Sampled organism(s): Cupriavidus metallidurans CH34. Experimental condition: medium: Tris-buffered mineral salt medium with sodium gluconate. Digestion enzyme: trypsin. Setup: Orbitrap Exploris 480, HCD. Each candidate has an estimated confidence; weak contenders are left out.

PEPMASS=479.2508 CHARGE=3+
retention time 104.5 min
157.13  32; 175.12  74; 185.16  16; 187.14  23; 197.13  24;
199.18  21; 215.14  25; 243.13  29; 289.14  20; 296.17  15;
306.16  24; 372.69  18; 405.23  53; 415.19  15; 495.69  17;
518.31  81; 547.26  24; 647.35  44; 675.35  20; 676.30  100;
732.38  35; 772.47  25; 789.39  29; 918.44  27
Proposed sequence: DRFAGELEIVMR (confidence 99%)
Modified residues: none
Elemental formula: C62H102N18O19S
Monoisotopic mass: 1434.7289 Da
Share of listed intensity explained: 64%
Bond coverage: 7 of 11
Identified fragments: 175.12 = y1, 215.14 = int. EL-CO, 243.13 = int. EL, 306.16 = y2, 405.23 = y3, 518.31 = y4, 547.26 = b5, 647.35 = y5, 676.30 = b6, 789.39 = b7, 918.44 = b8